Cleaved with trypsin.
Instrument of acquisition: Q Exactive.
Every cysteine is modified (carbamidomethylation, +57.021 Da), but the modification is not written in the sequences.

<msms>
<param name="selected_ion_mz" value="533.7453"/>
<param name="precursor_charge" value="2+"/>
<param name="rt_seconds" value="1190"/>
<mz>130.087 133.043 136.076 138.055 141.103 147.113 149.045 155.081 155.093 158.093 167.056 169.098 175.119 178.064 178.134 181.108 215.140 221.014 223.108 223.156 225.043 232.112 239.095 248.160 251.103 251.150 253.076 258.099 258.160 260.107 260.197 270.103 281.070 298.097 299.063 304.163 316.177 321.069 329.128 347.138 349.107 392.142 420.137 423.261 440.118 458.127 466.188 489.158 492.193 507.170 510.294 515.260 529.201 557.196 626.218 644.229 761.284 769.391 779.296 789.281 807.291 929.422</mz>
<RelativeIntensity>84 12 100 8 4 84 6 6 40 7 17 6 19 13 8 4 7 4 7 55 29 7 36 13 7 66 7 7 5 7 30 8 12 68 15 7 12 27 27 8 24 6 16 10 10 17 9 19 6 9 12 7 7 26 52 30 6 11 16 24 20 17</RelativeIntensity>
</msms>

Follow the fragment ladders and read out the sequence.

A precursor at m/z 533.7453 with charge 2+ means a neutral mass of 1065.476 Da.

The y series is read from the C-terminus and starts from water plus a proton (19.018):
y1 147.113: +128.095 = K
y2 260.197: +113.084 = L/I
y3 423.261: +163.064 = Y
y4 510.294: +87.033 = S
y6 769.391: +259.097 = perhaps C(+57.02) + V, or M + Q (order unknown)
y7 929.422: +160.031 = C(+57.02)
From the end of the y ladder to the whole peptide (MH+): 137.06 = H

With a proton (1.007) as the starting point, the b ladder from the N-terminus reads:
b2 298.097: +297.090 = perhaps C(+57.02) + H (order unknown)
b3 458.127: +160.030 = C(+57.02)
b4 557.196: +99.069 = V
b5 644.229: +87.033 = S
b6 807.291: +163.062 = Y
Delta (MH+ - H2O - last b): 241.18 = perhaps K + L/I (order unknown)

Match: HCCVSYLK, calculated mass 1065.474 Da. Note that the steps do not separate L from I.

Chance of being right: 99%
Explained peaks: 130.087 -> y1-NH3, 133.043 -> imm C(cam), 136.076 -> imm Y, 147.113 -> y1, 223.108 -> int SY-CO, 232.112 -> int CV-CO, 251.103 -> int SY, 260.107 -> int CV, 260.197 -> y2, 270.103 -> a2, 298.097 -> b2, 321.069 -> int CC, 329.128 -> int CVS-H2O, 347.138 -> int CVS, 420.137 -> int CCV, 423.261 -> y3, 440.118 -> b3-H2O, 458.127 -> b3, 507.170 -> int CCVS, 510.294 -> y4, 529.201 -> a4, 557.196 -> b4, 626.218 -> b5-H2O, 644.229 -> b5, 769.391 -> y6, 779.296 -> a6, 789.281 -> b6-H2O, 807.291 -> b6, 929.422 -> y7